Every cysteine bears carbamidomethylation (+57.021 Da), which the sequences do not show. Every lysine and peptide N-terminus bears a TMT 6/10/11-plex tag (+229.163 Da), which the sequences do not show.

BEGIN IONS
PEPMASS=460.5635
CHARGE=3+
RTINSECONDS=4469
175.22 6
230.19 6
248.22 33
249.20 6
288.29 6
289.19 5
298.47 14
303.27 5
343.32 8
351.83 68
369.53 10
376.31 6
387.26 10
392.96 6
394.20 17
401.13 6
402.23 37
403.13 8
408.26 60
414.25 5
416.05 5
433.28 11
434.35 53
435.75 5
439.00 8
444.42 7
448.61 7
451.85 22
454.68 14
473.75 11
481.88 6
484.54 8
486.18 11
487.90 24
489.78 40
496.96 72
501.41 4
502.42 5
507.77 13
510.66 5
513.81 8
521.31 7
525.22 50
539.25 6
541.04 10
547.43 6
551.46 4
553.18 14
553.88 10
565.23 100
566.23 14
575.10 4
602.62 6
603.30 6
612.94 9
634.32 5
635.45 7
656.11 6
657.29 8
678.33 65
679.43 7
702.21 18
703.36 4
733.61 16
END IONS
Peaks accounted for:
175.22	y1
303.27	y2
434.35	y3
702.21	y5
351.83	y5²⁺
489.78	y7²⁺
402.23	b2
678.33	b4
473.75	b6²⁺
603.30	b8²⁺
408.26	y6²⁺ or b5²⁺
565.23	y4 or b3
454.68	p-H2O³⁺
403.13	b2 13C
679.43	b4 13C
703.36	y5 13C
Likeliest peptide: GDYLHMMQR (99%)
Modified residues: only the fixed ones; Molecular formula: C56[13C]4H95N16[15N]O16S2; Precursor mass error: -0.1 ppm; Bond coverage: 5 of 8; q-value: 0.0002; Protein match: Dynein heavy chain 17 (PAPYR_7802, A0ABQ8UEL3); Location: 995-1003; Species: Paratrimastix pyriformis; Observed mass: 1378.669 Da; Residues whose order the peaks leave open: G1-D2, Y3-L4, H5-M6

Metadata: Organism: Paratrimastix pyriformis. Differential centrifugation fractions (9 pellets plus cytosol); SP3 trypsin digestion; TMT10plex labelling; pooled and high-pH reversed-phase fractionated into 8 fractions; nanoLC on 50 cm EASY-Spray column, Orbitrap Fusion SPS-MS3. Experimental condition: material: cells; tmt channels: differential centrifugation subcellular fractions (LOPIT). Protein digestion was performed with trypsin. Acquired on Orbitrap Fusion with CID. Expect fragment mass errors of up to 0.5 m/z.